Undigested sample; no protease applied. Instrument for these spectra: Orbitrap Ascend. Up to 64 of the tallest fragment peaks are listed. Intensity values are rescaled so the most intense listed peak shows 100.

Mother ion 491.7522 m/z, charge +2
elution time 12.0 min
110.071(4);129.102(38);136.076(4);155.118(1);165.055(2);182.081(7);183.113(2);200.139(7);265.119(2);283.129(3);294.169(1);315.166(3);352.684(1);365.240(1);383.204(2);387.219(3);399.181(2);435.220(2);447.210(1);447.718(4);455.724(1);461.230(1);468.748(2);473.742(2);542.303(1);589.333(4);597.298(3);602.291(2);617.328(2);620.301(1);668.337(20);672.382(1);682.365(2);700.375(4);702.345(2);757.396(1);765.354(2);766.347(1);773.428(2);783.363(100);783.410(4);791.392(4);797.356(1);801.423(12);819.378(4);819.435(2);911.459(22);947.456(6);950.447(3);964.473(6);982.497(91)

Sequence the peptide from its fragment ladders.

The precursor m/z of 491.7522 at charge 2+ translates to a neutral mass of 981.490 Da.

y series, read from the C-terminus, starting from water plus a proton (19.018):
y1 182.081: +163.063 = Y
y2 283.129: +101.048 = T
y? 597.298: +314.169 = a mass that would fit K + W
y? 668.337: +71.039 = A
y? 783.363: +115.026 = D
y? 911.459: +128.096 = K
Remaining mass between the last y ion and MH+: 71.04 = A

b ladder as read from the N-terminus, with a proton (1.007) as the base:
b2 200.139: +199.132 = a mass that would fit A + K
b3 315.166: +115.027 = D
b5 542.303: +227.137 = a mass that would fit A + R, or L/I + N, or Q + V
b7 700.375: +158.072 = a mass that would fit A + S, or G + T
b8 801.423: +101.048 = T
From the last b ion to the whole peptide (MH+, less water): 163.06 = Y

Given the precursor mass, the b ion at 542.303 and the y ion at 597.298 break bonds that are 156.10 apart: R

What the steps support is AKDAR{158.072}TY; they leave the rest open.

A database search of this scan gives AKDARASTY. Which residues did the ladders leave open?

The gap of 158.072 is AS, calculated 158.069.
Peptide mass: 981.488 Da (calculated).

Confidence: near certain
Peak identities: 182.08 is y1 +Y, 283.13 is y2 +T, 597.30 is y5 +RAS, 668.34 is y6 +A, 783.36 is y7 +D, 911.46 is y8 +K, 200.14 is b2 +AK, 315.17 is b3 +D, 542.30 is b5 +AR, 700.38 is b7 +AS, 801.42 is b8 +T, 265.12 is y2-H2O, 765.35 is y7-H2O, 447.72 is y8-NH3 2+, 183.11 is b2-NH3, 682.37 is b7-H2O, 783.41 is b8-H2O, 672.38 is a7, 773.43 is a8, 982.50 is precursor, 136.08 is imm(Y)